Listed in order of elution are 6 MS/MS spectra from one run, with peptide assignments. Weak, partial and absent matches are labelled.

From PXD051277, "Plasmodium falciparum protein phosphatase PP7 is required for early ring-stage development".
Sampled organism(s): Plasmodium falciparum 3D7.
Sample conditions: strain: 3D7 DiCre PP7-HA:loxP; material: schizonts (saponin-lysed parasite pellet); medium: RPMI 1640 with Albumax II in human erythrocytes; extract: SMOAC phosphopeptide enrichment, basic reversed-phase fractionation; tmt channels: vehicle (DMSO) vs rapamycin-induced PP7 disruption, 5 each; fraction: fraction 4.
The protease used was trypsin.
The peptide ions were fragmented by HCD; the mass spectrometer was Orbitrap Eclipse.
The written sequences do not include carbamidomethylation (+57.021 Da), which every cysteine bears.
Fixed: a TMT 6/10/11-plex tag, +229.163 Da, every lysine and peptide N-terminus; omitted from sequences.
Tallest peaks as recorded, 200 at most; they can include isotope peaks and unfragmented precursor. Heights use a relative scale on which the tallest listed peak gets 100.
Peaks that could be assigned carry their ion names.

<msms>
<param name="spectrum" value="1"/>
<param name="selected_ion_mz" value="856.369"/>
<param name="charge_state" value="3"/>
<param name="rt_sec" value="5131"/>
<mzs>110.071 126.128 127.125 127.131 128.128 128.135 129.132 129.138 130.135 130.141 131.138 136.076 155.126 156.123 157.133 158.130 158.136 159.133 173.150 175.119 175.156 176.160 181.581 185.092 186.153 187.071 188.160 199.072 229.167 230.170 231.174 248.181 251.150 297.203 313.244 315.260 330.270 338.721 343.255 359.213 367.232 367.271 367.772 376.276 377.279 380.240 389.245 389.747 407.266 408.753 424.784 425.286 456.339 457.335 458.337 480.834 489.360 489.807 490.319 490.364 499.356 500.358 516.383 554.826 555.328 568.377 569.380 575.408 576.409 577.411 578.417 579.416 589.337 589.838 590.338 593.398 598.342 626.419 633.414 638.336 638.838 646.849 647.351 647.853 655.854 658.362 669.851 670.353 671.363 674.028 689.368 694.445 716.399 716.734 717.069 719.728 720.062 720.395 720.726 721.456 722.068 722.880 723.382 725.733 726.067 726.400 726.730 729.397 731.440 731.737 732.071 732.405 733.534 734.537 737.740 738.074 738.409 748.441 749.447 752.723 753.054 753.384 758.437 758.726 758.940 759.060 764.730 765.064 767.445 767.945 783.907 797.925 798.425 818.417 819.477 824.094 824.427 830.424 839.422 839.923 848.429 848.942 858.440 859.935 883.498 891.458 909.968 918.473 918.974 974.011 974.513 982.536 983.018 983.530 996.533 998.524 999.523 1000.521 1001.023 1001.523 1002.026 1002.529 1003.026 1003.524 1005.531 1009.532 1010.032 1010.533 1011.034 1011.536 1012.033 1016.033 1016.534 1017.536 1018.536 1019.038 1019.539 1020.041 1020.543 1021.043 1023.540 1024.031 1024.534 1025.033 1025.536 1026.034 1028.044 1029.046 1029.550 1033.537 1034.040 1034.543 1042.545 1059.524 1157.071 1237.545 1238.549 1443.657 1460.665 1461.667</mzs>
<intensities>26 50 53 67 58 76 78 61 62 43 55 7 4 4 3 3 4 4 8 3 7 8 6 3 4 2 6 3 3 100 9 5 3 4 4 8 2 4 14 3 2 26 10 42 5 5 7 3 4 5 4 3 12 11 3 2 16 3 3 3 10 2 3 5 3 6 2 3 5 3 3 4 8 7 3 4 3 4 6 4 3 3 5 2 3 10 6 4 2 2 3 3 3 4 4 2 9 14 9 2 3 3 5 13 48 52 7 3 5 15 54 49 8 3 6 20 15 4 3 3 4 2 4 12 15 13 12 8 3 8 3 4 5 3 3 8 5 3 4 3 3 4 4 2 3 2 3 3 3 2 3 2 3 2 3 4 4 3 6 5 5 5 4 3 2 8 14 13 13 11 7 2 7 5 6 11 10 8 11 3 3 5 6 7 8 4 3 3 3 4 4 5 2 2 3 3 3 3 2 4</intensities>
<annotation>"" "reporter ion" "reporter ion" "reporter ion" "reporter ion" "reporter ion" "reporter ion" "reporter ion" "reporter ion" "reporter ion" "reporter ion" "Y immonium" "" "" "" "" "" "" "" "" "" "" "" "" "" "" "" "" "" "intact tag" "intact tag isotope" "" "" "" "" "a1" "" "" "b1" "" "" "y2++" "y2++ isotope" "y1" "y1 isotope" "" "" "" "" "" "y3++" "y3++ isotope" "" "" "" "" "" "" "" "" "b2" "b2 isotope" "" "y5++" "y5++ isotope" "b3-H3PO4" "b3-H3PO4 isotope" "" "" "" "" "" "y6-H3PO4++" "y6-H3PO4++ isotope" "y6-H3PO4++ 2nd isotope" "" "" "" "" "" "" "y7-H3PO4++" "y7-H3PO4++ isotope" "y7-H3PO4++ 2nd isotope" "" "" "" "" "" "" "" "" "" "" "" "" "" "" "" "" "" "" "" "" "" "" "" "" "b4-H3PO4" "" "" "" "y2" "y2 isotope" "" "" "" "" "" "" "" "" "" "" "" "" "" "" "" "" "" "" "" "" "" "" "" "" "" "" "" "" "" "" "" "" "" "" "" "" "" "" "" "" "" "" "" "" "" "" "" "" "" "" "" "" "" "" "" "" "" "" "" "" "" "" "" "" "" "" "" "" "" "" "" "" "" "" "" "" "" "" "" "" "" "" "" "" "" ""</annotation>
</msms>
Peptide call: LRS(+79.97)YS(+79.97)T(+79.97)DS(+79.97)MEDKK (confidence 0.80); or LRS(+79.97)Y(+79.97)S(+79.97)TDS(+79.97)MEDKK (confidence 0.10); or LRS(+79.97)Y(+79.97)ST(+79.97)DS(+79.97)MEDKK (confidence 0.05)
These differ only in where the modification sits.
Taxon: Plasmodium falciparum

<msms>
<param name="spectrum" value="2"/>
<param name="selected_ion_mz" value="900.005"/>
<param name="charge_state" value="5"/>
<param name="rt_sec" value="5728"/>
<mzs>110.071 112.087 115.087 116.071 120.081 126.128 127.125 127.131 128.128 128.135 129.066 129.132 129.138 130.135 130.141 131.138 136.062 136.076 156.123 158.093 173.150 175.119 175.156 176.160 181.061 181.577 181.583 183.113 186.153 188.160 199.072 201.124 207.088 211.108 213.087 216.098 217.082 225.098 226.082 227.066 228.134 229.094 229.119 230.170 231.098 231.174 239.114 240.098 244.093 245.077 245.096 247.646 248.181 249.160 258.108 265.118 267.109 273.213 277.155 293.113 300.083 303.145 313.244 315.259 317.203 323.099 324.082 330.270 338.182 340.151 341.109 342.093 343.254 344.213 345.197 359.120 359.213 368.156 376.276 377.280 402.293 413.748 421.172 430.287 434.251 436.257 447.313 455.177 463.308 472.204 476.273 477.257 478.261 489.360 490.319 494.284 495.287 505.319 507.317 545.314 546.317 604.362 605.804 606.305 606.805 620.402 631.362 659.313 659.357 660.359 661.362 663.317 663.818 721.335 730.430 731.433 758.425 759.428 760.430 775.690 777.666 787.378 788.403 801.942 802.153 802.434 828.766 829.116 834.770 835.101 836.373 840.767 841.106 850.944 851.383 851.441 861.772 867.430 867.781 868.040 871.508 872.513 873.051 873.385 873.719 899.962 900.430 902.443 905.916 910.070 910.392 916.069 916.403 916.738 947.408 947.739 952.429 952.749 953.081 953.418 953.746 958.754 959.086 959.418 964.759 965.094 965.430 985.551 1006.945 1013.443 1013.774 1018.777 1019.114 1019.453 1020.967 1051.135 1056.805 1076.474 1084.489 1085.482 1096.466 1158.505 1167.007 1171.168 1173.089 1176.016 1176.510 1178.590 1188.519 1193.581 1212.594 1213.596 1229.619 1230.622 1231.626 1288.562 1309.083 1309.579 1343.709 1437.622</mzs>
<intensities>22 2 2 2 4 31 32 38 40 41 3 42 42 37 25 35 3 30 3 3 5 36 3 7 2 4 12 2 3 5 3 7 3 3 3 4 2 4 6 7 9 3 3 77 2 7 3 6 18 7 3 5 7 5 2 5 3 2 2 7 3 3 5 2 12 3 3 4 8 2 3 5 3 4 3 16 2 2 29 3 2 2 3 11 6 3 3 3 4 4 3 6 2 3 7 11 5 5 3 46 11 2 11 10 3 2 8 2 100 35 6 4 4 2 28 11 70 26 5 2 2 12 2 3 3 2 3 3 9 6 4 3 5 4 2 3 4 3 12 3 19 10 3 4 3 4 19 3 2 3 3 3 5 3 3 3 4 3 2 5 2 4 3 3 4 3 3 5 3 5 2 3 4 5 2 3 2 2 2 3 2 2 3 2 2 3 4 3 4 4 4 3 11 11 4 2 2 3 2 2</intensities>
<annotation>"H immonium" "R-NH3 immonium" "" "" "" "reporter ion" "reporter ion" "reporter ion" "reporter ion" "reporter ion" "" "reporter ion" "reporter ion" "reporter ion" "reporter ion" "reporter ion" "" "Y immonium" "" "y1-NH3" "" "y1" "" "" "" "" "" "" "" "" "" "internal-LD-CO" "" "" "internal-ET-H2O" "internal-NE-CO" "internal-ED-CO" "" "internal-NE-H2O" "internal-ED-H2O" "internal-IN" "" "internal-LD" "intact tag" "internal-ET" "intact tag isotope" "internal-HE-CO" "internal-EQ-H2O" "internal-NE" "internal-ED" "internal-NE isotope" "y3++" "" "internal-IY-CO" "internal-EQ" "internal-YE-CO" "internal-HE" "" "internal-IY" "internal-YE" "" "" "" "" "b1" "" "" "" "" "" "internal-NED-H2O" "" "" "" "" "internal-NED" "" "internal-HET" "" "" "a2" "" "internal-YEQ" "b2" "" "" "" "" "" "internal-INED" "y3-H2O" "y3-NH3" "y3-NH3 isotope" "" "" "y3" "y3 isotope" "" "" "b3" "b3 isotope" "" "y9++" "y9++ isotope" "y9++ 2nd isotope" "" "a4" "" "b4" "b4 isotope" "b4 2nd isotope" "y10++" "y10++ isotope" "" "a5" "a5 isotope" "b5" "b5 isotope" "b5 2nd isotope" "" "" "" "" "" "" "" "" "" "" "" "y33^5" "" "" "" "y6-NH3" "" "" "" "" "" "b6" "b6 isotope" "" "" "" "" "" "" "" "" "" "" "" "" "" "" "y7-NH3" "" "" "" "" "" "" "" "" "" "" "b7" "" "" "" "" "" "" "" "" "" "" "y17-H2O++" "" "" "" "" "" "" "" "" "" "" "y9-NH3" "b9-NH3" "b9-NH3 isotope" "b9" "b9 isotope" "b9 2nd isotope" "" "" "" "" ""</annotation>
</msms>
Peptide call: SLDNVINEDIYEQQNS(+79.97)HETETERDDLQTMQDYRR at M+2 (confidence 0.30); or SLDNVINEDIYEQQNSHETET(+79.97)ERDDLQTMQDYRR at M+2 (confidence 0.20); or SLDNVINEDIYEQQNSHET(+79.97)ETERDDLQTMQDYRR at M+2 (confidence 0.20); or SLDNVINEDIY(+79.97)EQQNSHETETERDDLQTMQDYRR at M+2 (confidence 0.15)
These differ only in where the modification sits.
Taxon: Plasmodium falciparum

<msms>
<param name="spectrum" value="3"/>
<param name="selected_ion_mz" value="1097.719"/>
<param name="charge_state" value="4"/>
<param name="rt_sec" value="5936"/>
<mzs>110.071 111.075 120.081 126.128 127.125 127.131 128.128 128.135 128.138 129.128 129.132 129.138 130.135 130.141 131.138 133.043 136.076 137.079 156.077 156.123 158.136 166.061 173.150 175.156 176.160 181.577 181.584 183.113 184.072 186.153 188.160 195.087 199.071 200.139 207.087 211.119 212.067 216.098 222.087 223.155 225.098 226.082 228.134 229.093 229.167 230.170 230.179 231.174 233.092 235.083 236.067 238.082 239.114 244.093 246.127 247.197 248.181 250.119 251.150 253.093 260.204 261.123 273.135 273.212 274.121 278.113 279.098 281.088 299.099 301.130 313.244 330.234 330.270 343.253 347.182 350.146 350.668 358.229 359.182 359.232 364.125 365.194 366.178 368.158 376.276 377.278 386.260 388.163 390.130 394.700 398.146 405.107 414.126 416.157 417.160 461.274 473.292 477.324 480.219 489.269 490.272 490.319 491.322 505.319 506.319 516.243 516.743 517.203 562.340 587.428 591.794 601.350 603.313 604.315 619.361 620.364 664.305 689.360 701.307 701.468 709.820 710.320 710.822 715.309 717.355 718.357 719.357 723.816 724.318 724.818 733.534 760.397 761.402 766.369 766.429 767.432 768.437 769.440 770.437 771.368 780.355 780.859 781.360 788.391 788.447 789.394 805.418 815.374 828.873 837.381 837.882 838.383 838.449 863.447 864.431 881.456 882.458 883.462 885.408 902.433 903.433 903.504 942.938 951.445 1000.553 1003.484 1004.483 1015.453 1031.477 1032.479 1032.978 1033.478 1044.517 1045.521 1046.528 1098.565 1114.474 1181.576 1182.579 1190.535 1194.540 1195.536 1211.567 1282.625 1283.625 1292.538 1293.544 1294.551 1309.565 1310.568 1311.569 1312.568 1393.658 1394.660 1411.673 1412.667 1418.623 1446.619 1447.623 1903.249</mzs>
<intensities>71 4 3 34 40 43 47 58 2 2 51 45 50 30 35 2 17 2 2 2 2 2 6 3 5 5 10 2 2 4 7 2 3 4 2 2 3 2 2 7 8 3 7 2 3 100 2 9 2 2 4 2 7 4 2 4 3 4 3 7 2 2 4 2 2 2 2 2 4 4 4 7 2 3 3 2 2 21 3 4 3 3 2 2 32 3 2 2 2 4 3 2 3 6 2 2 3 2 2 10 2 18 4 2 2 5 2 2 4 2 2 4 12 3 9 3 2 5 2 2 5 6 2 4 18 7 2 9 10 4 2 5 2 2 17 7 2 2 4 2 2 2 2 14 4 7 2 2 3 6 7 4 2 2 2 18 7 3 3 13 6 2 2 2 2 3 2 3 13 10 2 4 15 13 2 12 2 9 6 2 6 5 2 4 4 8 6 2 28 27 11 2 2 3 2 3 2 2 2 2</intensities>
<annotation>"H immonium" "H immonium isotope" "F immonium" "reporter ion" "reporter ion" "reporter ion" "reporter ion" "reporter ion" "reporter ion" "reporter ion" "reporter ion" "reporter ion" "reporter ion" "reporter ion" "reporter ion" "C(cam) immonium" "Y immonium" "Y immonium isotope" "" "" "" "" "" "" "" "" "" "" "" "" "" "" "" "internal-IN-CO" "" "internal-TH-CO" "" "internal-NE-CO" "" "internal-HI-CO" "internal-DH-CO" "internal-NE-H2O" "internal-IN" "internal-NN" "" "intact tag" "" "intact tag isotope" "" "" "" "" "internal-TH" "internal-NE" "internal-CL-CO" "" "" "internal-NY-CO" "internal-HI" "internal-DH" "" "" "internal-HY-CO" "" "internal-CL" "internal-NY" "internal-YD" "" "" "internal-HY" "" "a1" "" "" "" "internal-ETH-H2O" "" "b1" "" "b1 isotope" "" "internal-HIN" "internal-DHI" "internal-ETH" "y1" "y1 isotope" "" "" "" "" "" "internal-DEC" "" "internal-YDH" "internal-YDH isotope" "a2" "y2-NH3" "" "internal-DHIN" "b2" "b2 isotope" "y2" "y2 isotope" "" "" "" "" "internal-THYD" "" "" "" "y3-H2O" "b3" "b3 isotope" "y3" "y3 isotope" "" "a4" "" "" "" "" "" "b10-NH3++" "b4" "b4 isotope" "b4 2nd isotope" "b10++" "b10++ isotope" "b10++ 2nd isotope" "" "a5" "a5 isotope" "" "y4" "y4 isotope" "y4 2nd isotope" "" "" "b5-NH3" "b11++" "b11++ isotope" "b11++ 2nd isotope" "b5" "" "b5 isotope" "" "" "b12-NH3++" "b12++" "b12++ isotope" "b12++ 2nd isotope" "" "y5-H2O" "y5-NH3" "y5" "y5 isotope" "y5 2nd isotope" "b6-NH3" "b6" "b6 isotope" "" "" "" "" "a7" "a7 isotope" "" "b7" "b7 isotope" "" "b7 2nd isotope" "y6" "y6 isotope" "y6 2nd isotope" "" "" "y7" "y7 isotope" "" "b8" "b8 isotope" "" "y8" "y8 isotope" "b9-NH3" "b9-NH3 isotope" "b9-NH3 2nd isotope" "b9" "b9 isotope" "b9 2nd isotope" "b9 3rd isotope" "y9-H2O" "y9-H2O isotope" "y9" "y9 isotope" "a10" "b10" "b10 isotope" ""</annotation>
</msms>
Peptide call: QMNNANEYDHININYDS(+79.97)NDECLETHYDFENK (confidence 0.60); or QMNNANEYDHININY(+79.97)DSNDECLETHYDFENK (confidence 0.35)
These differ only in where the modification sits.
Taxon: Plasmodium falciparum

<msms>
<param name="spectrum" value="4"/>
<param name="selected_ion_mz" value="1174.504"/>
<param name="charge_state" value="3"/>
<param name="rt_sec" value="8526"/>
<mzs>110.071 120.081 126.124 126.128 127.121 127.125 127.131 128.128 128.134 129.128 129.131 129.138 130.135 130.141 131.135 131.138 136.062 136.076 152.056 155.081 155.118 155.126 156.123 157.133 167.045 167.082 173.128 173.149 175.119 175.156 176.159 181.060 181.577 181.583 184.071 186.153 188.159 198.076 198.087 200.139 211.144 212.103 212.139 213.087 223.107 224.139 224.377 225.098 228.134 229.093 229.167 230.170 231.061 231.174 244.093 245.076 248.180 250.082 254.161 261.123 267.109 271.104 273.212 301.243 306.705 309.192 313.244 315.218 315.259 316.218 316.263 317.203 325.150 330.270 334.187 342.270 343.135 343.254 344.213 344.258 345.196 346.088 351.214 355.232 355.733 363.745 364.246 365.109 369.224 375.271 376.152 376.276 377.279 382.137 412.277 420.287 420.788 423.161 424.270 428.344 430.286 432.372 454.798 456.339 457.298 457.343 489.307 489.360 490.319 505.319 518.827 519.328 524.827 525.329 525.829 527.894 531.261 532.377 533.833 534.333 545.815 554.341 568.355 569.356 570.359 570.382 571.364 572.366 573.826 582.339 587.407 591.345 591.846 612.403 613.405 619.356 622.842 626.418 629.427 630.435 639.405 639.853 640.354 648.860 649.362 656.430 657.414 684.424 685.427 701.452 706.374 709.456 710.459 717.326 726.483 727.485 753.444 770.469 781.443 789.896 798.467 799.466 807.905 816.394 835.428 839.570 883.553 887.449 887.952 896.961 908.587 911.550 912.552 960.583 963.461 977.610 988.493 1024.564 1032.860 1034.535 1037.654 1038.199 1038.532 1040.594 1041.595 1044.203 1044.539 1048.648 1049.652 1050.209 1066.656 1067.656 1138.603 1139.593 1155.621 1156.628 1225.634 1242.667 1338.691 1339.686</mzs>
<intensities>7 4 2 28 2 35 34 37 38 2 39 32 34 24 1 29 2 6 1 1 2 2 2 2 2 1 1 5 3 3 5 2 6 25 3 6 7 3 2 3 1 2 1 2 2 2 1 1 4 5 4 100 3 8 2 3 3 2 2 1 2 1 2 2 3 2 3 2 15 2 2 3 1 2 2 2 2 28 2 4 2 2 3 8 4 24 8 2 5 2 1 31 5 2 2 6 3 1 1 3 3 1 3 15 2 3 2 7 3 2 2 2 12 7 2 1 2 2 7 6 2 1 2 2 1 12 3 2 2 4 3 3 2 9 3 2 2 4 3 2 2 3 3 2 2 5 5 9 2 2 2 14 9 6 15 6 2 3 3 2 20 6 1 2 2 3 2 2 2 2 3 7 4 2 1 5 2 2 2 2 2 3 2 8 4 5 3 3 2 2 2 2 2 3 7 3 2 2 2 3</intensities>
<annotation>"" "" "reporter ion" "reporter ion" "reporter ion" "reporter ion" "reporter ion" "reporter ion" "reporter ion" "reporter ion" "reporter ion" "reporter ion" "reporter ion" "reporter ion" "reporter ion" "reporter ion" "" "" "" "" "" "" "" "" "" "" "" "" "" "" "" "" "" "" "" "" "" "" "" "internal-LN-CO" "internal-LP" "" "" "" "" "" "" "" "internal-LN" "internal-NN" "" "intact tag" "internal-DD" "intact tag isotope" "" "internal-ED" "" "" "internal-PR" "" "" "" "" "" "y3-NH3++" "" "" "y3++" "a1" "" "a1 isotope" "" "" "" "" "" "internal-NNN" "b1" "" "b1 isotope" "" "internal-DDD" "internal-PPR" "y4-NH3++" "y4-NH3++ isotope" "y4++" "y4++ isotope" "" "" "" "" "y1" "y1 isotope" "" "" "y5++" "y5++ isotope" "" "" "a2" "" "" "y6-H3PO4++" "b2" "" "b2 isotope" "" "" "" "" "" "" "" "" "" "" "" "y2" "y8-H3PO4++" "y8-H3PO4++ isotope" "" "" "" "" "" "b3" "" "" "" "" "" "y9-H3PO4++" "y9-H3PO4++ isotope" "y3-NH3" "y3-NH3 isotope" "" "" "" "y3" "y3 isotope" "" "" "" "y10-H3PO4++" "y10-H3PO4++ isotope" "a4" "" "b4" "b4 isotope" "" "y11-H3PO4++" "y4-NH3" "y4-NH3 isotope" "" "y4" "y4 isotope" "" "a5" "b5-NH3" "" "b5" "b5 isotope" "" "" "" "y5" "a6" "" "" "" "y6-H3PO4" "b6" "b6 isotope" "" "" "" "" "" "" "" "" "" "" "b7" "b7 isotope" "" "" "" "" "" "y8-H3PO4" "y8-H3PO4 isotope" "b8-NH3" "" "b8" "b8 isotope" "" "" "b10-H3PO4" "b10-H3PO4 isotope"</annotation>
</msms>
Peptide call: ILNNNLEDS(+79.97)NT(+79.97)IS(+79.97)DDDDASS(+79.97)LPPRK (confidence 0.90); or ILNNNLEDS(+79.97)NT(+79.97)IS(+79.97)DDDDAS(+79.97)SLPPRK (confidence 0.05)
These differ only in where the modification sits.
Formula: C128[13C]8H227N35[15N]2O63P4
Calculated mass: 3520.4856 Da
Taxon: Plasmodium falciparum

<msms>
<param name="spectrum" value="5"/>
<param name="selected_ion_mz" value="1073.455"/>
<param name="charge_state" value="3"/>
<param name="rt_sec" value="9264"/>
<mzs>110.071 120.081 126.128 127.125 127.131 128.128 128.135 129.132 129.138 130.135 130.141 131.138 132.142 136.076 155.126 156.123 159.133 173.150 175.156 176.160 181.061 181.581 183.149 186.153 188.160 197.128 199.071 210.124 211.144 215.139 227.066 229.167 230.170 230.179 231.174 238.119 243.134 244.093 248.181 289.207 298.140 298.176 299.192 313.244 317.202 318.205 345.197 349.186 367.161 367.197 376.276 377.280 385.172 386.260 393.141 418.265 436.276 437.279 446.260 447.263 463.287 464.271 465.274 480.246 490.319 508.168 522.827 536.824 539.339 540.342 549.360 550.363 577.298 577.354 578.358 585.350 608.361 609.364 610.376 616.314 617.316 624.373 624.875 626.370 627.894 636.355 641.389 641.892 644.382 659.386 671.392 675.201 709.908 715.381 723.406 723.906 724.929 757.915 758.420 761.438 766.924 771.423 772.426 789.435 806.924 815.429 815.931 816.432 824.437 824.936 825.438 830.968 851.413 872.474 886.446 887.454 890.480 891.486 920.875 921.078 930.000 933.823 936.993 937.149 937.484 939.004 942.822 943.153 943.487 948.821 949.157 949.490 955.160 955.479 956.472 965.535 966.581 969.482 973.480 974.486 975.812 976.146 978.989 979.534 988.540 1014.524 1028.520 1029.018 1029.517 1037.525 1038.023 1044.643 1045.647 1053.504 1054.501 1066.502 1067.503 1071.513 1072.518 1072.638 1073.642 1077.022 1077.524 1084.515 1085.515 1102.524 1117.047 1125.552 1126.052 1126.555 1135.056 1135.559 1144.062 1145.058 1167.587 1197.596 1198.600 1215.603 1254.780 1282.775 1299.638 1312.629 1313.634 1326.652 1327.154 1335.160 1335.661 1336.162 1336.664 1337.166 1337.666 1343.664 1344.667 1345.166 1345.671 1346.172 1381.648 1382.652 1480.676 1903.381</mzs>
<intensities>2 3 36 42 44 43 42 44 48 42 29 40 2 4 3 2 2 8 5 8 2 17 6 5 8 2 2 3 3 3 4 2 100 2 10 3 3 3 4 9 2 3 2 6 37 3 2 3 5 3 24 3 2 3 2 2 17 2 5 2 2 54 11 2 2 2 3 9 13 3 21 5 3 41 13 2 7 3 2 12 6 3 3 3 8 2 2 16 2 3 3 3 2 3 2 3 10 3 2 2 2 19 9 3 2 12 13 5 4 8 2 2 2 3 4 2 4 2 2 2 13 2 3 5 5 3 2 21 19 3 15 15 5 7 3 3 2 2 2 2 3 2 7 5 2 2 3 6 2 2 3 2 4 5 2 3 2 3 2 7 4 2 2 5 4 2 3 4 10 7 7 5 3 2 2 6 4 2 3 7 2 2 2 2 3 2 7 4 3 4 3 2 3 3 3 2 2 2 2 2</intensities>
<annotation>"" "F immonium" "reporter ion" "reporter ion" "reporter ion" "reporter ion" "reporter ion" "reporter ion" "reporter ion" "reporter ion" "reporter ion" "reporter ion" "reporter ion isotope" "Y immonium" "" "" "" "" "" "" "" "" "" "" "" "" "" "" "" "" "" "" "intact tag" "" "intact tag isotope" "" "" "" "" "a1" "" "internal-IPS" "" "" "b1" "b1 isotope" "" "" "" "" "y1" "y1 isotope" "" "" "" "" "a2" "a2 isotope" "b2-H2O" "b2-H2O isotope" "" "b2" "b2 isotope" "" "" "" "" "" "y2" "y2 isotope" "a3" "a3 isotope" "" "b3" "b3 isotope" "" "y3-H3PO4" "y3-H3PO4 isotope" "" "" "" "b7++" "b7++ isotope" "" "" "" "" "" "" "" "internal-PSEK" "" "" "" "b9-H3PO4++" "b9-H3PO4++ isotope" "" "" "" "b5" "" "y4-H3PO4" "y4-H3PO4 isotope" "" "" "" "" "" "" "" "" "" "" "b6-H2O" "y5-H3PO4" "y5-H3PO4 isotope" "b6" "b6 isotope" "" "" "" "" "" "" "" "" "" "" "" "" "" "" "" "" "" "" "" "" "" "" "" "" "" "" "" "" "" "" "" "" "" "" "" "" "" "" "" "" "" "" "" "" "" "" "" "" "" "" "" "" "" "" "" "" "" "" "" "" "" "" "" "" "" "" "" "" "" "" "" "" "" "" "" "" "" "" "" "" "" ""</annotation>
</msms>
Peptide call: SFIPSEKS(+79.97)ES(+79.97)DIES(+79.97)DYS(+79.97)YK (confidence 0.90)
Formula: C121[13C]12H207N24[15N]3O56P4
Calculated mass: 3217.3444 Da
Taxon: Plasmodium falciparum

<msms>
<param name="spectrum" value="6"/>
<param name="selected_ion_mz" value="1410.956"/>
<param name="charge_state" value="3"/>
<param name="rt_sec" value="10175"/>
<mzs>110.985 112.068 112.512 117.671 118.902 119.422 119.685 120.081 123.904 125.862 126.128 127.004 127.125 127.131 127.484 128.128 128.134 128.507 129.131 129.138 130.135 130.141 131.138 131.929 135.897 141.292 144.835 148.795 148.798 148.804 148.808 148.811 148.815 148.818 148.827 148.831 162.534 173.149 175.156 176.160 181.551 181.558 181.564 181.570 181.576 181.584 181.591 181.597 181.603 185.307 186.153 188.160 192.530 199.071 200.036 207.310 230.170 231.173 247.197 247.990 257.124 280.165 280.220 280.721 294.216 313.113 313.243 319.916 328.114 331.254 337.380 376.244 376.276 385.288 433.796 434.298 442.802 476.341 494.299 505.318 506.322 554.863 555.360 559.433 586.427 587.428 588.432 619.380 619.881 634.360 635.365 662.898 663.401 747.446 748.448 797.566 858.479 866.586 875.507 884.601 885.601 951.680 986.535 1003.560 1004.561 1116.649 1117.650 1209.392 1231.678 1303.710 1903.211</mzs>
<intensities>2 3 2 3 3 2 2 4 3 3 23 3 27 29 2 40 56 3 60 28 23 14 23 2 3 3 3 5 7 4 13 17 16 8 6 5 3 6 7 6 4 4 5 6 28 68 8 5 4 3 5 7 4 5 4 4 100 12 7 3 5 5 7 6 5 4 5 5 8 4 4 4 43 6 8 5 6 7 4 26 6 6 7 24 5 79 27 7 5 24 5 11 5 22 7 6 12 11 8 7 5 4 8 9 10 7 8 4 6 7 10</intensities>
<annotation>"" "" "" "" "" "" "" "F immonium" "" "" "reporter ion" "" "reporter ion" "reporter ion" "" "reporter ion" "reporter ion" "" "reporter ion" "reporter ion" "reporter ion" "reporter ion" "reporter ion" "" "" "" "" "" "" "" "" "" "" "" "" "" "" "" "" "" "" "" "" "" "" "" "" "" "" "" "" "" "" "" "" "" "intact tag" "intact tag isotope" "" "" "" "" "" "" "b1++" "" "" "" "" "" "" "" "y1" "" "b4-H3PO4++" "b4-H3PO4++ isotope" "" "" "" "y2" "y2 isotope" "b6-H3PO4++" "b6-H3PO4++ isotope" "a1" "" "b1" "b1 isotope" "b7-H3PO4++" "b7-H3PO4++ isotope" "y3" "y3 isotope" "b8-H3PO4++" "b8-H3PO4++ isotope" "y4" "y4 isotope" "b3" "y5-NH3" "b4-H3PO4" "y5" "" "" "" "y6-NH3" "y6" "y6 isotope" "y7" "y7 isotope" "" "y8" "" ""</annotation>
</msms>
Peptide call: KPLS(+79.97)IEESFENS(+79.97)EES(+79.97)EES(+79.97)VADIQQLEEK (confidence 0.65)